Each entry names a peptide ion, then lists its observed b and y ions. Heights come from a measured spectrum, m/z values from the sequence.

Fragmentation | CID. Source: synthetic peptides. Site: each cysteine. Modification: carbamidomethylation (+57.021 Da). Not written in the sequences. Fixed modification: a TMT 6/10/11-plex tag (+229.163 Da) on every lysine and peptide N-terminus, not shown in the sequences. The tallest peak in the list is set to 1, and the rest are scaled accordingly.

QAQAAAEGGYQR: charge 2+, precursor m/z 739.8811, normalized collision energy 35
303.178,0.030 y2;358.229,0.460 b1;429.266,0.290 b2;466.241,0.020 y3;523.262,0.060 y4
557.324,0.500 b3;580.284,1.000 y5;628.362,0.410 b4;699.399,0.470 b5;709.326,0.230 y6
770.436,0.360 b6;780.363,0.240 y7;851.401,0.280 y8;899.478,0.880 b7;922.438,0.330 y9
956.500,0.110 b8;1013.521,0.190 b9;1050.496,0.270 y10;1121.533,0.540 y11;1176.585,0.130 b10
1304.643,0.210 b11

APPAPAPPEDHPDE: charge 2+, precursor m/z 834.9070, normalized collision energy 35
263.087,0.010 y2;360.140,0.190 y3;398.260,0.260 b2;495.313,0.020 b3;497.199,0.080 y4
566.350,0.290 b4;612.226,0.090 y5;636.281,0.020 y12^2;655.341,0.670 b11^2;663.403,0.060 b5
684.807,0.010 y13^2;703.867,0.080 b12^2;734.440,1.000 b6;741.269,0.030 y6;761.380,0.770 b13^2
838.321,0.010 y7;935.374,0.490 y8;1006.411,0.020 y9;1057.588,0.200 b9;1103.464,0.160 y10
1172.615,0.500 b10;1174.501,0.120 y11;1271.554,0.190 y12;1309.674,0.260 b11

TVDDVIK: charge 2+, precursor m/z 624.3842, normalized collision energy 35
331.218,0.160 b1;376.276,0.410 y1;430.286,0.110 b2;489.360,0.240 y2;545.313,0.910 b3
588.428,0.950 y3;660.340,1.000 b4;703.455,0.810 y4;759.409,0.280 b5;818.482,0.250 y5
872.493,0.260 b6;917.551,0.220 y6

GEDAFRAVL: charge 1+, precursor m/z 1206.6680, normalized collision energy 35
416.234,0.010 b2;458.309,0.020 y4;531.261,0.170 b3;602.298,0.060 b4;605.377,0.030 y5
676.414,1.000 y6;749.367,0.080 b5;791.441,0.330 y7;905.468,0.260 b6;920.484,0.010 y8
976.505,0.140 b7;1075.573,0.280 b8

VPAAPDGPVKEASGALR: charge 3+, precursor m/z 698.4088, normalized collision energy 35
329.239,0.220 b1;497.328,0.010 b3;530.819,0.020 y8^2;568.366,0.060 b4;574.331,0.040 y6
580.353,0.020 y9^2;628.880,0.020 y10^2;657.391,1.000 y11^2;665.418,0.020 b5;703.373,0.010 y7
760.448,0.030 b11^2;763.430,0.140 y13^2;780.445,0.400 b6;795.966,0.020 b12^2;798.949,0.050 y14^2
837.467,0.010 b7;839.482,0.010 b13^2;882.994,0.650 y16^2;903.512,0.060 b15^2;960.054,0.070 b16^2
1313.774,0.020 y11

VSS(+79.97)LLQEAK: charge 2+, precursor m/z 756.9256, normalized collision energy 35
329.239,0.320 b1;376.276,0.440 y1;416.271,0.230 b2;447.313,0.680 y2;576.355,0.510 y3
583.269,0.030 b3;592.810,0.010 y8^2;696.353,0.040 b4;704.414,0.650 y4;809.437,0.430 b5
817.498,0.580 y5;930.582,1.000 y6;937.496,0.300 b6;1066.538,0.360 b7;1097.581,0.090 y7
1137.575,0.250 b8;1184.613,0.140 y8

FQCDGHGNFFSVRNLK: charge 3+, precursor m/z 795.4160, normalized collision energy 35
376.276,0.150 y1;377.239,0.090 b1;429.790,0.040 y5^2;473.306,0.090 y6^2;487.721,0.030 b6^2
489.360,0.060 y2;505.297,0.060 b2;516.232,0.050 b7^2;546.840,0.030 y7^2;573.253,0.120 b8^2
603.403,0.100 y3;620.374,0.080 y8^2;646.788,0.100 b9^2;665.328,0.060 b3;677.396,0.050 y9^2
705.906,0.180 y10^2;720.322,0.090 b10^2;759.504,0.650 y4;763.838,0.580 b11^2;774.436,1.000 y11^2
780.355,0.780 b4;802.947,0.590 y12^2;813.372,0.030 b12^2;837.376,0.030 b5;858.572,0.030 y5
860.460,0.090 y13^2;891.423,0.070 b13^2;940.475,0.180 y14^2;945.604,0.040 y6;948.444,0.100 b14^2
974.435,0.040 b6;1004.986,0.130 b15^2;1031.457,0.010 b7;1092.673,0.050 y7;1145.500,0.020 b8
1353.784,0.020 y9;1410.806,0.020 y10;1439.636,0.010 b10

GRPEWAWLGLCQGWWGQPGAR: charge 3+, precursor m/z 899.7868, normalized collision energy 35
287.192,0.027 b1;335.198,0.053 b4^2;400.230,0.387 y4;428.237,0.067 b5^2;443.293,0.067 b2
463.756,0.120 b6^2;479.238,0.013 y8^2;507.749,0.027 y9^2;528.289,0.080 y5;540.346,0.040 b3
556.796,0.240 b7^2;571.778,0.040 y10^2;585.310,0.427 y6;613.338,0.360 b8^2;641.848,0.813 b9^2
651.793,0.040 y11^2;669.388,0.120 b4;698.390,0.373 b10^2;708.336,0.080 y12^2;736.846,0.067 y13^2
771.390,0.747 y7;778.406,0.427 b11^2;793.388,0.160 y14^2;842.435,0.560 b12^2;855.467,0.253 b5
870.946,0.720 b13^2;886.428,0.200 y15^2;921.946,0.053 y16^2;926.505,0.187 b6;957.469,0.307 y8
963.985,0.626 b14^2;1014.490,0.600 y9;1057.025,0.293 b15^2;1079.507,0.067 y18^2;1085.536,0.253 b16^2
1112.584,0.280 b7;1128.034,0.080 y19^2;1142.549,0.200 y10;1149.565,1.000 b17^2;1198.091,0.120 b18^2
1206.084,0.040 y20^2;1225.668,0.240 b8;1226.602,0.253 b19^2;1262.121,0.120 b20^2;1282.689,0.147 b9
1302.580,0.320 y11;1395.773,0.160 b10;1415.664,0.053 y12;1472.685,0.213 y13;1555.804,0.027 b11
1585.769,0.027 y14;1683.863,0.013 b12;1740.884,0.013 b13

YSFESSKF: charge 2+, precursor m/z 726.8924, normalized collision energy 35
393.234,0.460 b1;480.266,0.370 b2;487.263,0.010 y6^2;523.344,0.240 y2;530.779,0.010 y7^2
610.376,0.290 y3;627.334,0.290 b3;644.353,1.000 b7^2;697.408,0.970 y4;756.377,0.670 b4
826.451,0.440 y5;843.409,0.180 b5;930.441,0.170 b6;973.519,0.460 y6;1060.551,0.820 y7

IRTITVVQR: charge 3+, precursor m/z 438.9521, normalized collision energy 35
152.092,0.020 y2^2;175.119,0.740 y1;201.627,0.130 y3^2;250.181,0.490 b2^2;251.161,0.050 y4^2
300.705,0.250 b3^2;303.178,0.170 y2;343.254,0.260 b1;357.247,0.090 b4^2;358.227,0.030 y6^2
402.246,0.770 y3;407.771,0.230 b5^2;408.751,0.220 y7^2;457.305,0.640 b6^2;486.801,0.170 y8^2
499.355,0.070 b2;501.314,0.620 y4;506.839,0.980 b7^2;570.869,1.000 b8^2;600.403,0.060 b3
602.362,0.800 y5;713.487,0.020 b4;715.446,0.260 y6;814.535,0.040 b5;816.494,0.130 y7
913.603,0.130 b6;1012.672,0.100 b7

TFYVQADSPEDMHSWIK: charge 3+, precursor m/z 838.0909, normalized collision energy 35
331.218,0.050 b1;338.223,0.020 y3^2;376.276,0.600 y1;450.269,0.140 y5^2;478.286,0.070 b2
489.360,0.490 y2;515.789,0.130 y6^2;573.302,0.080 y7^2;637.824,0.180 y8^2;641.350,0.220 b3
675.439,0.660 y3;729.866,0.680 y10^2;740.418,0.270 b4;762.471,1.000 y4;822.898,0.160 y12^2
868.477,0.200 b5;886.927,0.040 y13^2;899.530,0.300 y5;919.417,0.270 b14^2;936.462,0.060 y14^2
939.514,0.150 b6;1012.456,0.180 b15^2;1017.993,0.050 y15^2;1030.571,0.090 y6;1054.541,0.950 b7
1068.999,0.370 b16^2;1091.527,0.060 y16^2;1141.573,0.400 b8;1145.598,0.060 y7;1274.640,0.030 y8
1367.668,0.050 b10;1371.693,0.060 y9;1458.725,0.020 y10;1482.695,0.240 b11;1573.752,0.010 y11
1613.735,0.180 b12;1644.789,0.010 y12

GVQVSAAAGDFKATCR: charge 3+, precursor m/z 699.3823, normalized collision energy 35
287.192,0.030 b1;386.260,0.070 b2;432.750,0.020 y5^2;436.197,0.020 y3;506.284,1.000 y6^2
507.234,0.070 y4;514.319,0.110 b3;563.797,0.030 y7^2;592.308,0.040 y8^2;613.387,0.100 b4
627.827,0.070 y9^2;663.345,0.160 y10^2;742.380,0.120 y12^2;771.456,0.060 b6;791.914,0.060 y13^2
795.456,0.110 b12^2;830.975,0.100 b13^2;842.493,0.060 b7;855.943,0.100 y14^2;864.492,0.020 y5
881.499,0.040 b14^2;905.478,0.050 y15^2;913.530,0.050 b8;961.514,0.160 b15^2;970.552,0.590 b9
1011.561,0.030 y6;1085.579,0.300 b10;1126.588,0.020 y7;1183.609,0.040 y8;1254.646,0.020 y9
1325.683,0.020 y10

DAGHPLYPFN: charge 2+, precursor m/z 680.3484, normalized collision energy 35
280.129,0.040 y2;345.197,0.040 b1;354.187,0.030 b5^2;377.182,0.560 y3;410.729,0.140 b6^2
472.735,0.010 y8^2;473.256,0.050 b3;492.261,0.400 b7^2;508.253,0.020 y9^2;540.245,0.250 y4
610.315,0.450 b4;614.322,0.260 b9^2;653.329,0.100 y5;707.367,0.020 b5;750.382,0.210 y6
820.451,0.280 b6;887.441,0.020 y7;944.462,0.010 y8;983.515,1.000 b7;1015.500,0.020 y9

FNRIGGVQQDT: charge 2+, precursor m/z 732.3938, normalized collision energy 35
377.239,0.010 b1;487.293,0.010 b7^2;491.282,0.010 b2;551.322,0.060 b8^2;615.351,0.110 b9^2
647.383,0.030 b3;672.865,1.000 b10^2;760.467,0.020 b4;817.488,0.020 b5;973.578,0.050 b7
1087.549,0.020 y10;1101.637,0.030 b8